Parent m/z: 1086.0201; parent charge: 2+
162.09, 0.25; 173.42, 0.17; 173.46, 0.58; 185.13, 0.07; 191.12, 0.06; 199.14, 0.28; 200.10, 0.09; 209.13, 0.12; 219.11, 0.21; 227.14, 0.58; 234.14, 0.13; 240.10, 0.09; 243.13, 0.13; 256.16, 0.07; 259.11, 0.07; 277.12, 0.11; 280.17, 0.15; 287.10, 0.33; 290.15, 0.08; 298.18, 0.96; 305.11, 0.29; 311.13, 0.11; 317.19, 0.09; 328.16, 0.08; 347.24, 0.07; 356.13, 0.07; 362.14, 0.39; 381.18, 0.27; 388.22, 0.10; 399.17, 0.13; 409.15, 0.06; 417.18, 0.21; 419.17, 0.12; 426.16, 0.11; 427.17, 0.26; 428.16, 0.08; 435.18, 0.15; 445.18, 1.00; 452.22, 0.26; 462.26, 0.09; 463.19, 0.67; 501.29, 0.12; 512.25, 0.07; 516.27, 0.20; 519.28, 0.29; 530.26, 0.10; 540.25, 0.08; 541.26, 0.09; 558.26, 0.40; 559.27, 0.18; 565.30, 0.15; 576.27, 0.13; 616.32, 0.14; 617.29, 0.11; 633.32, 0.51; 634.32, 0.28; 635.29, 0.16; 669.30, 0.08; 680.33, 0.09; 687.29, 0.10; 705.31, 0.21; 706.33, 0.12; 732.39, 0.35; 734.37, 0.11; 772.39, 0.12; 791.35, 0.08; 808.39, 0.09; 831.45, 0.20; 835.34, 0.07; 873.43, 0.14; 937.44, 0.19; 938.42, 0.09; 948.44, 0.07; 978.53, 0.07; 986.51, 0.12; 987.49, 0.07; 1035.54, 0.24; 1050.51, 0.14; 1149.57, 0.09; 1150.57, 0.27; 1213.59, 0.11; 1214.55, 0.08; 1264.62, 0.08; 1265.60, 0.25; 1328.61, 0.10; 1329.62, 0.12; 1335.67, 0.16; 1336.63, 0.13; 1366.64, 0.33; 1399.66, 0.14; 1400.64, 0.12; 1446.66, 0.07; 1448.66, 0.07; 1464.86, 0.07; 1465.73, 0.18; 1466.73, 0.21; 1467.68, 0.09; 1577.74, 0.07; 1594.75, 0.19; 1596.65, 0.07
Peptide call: [Acetyl]-ALAFAQQADYLEQDLAM[Oxidation]SK 90%
Modifications: acetylation on the N-terminus and oxidation on M17 | Formula: C95H147N23O33S | Monoisotopic mass: 2170.0252 Da | Precursor mass error: +0.2 ppm | Backbone bonds with an ion: 14 of 18 | Organism: Fusobacterium nucleatum | Observed mass: 2170.026 Da | Residues the ladder does not order: A1-L2, F4-A5, S18-K19
Assignments:
199.14,a2
209.13,b2-H2O
227.14,b2
234.14,y2
280.17,b3-H2O
298.18,b3
317.19,y3-CH4SO
328.16,internal-AQQ
381.18,y3
388.22,y4-CH4SO
435.18,y4-NH3
452.22,y4
516.27,b5
565.30,y5
680.33,y6
772.39,b7
791.35,y7-NH3
808.39,y7
873.43,y8-CH4SO
937.44,y8
986.51,y9-CH4SO
1050.51,y9
1213.59,y10
1328.61,y11
1329.62,y11 isotope
1399.66,y12

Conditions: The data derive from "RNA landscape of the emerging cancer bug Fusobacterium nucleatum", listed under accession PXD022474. Origin (species): Fusobacterium nucleatum subsp. nucleatum ATCC 23726. Recorded for this sample: strain: ATCC 23726. Cleaved with trypsin. Instrument: Orbitrap Fusion; fragmentation: HCD.